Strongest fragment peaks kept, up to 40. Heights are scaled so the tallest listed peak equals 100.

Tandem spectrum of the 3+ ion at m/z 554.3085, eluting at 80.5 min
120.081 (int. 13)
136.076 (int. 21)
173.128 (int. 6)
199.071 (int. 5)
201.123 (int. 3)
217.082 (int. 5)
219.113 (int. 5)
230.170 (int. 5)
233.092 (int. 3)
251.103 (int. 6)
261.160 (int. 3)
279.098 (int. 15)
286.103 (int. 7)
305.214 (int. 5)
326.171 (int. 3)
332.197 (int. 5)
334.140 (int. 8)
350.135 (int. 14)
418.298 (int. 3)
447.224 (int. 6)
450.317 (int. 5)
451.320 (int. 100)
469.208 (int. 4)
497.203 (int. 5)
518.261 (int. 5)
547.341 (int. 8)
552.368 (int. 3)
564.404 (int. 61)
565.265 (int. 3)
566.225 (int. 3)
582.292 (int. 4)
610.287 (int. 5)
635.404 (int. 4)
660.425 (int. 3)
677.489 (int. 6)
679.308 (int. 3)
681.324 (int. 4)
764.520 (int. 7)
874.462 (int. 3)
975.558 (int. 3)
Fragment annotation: 451.320 -> y_1 +K[TMTpro] | 564.404 -> y_2 +I | 677.489 -> y_3 +L | 764.520 -> y_4 +S | 279.098 -> b_2 +YD | 350.135 -> b_3 +A | 497.203 -> b_4 +F | 610.287 -> b_5 +L | 681.324 -> b_6 +A | 251.103 -> a_2 | 469.208 -> a_4 | 582.292 -> a_5 | 173.128 -> SL-28 internal | 199.071 -> SE-18 internal | 201.123 -> SL internal | 217.082 -> SE internal | 219.113 -> AF internal | 261.160 -> FL internal | 332.197 -> AFL internal | 334.140 -> DAF internal | 447.224 -> DAFL internal | 120.081 -> imm F | 136.076 -> imm Y | 305.214 -> tag ion
Call: YDAFLASESLIK[TMTpro] (prob. 99%)
Theoretical neutral mass: 1659.9044 Da | Error: -0.5 ppm | Share of listed intensity explained: 83% | Observed mass: 1659.904 Da | Order not fixed by the main ion series: Y1-D2, S7-E8

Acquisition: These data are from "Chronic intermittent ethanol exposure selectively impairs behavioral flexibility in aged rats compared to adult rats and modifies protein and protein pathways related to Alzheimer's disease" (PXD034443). The sample is from Rattus norvegicus. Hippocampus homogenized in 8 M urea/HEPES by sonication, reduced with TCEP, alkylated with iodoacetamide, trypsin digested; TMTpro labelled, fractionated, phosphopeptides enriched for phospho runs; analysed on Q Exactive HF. Experimental condition: material: hippocampus; time: young adult (8 weeks old at start); tmt mix: ethanol gavage and water gavage rats; fraction: 21. Digestion enzyme: trypsin. The measurements were made on Q Exactive HF.